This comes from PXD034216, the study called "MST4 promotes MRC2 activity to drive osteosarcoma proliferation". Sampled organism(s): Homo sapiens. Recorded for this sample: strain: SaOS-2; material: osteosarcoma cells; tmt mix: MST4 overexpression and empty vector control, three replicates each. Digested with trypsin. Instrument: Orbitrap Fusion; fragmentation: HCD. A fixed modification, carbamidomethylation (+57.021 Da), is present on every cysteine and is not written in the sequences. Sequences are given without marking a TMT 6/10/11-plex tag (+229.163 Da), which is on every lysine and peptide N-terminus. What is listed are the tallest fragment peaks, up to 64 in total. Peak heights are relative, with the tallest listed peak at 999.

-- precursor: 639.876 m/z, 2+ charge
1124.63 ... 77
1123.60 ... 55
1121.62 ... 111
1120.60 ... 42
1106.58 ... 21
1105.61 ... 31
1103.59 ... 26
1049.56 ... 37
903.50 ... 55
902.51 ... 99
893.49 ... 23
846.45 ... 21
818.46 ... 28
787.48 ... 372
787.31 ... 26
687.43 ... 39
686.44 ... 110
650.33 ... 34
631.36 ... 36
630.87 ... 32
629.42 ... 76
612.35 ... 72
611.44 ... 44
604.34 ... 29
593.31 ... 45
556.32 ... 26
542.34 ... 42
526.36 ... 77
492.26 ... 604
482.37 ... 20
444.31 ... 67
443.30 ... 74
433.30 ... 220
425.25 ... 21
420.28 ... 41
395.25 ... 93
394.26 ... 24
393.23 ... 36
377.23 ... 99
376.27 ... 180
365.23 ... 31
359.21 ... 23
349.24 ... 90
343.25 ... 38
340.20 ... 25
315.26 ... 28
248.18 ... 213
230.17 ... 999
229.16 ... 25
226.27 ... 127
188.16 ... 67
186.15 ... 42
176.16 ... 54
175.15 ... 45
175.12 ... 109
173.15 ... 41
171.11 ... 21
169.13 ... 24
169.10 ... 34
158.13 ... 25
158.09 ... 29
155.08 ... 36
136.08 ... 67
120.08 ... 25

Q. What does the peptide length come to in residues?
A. Its length is 8 residues.

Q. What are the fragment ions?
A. y1 = 376.27, y2 = 433.30, y4 = 629.42, y5 = 686.44, y6 = 787.48, y7 = 902.51, b2 = 492.26, b3 = 593.31, b4 = 650.33, b6 = 846.45, a1 = 349.24, a6 = 818.46, parent-H2O^2 = 630.87, parent-NH3^2 = 631.36, immonium F = 120.08, whole tag = 230.17

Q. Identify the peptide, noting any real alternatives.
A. FN[+0.9840]TGPVGK [confident]

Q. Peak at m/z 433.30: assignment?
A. m/z 433.30 is due to y2, that is, the last 2 residues (GK), charge 1+.

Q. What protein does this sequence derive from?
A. Pre-mRNA-processing-splicing factor 8 (PRPF8, Q6P2Q9), residues 616 to 623.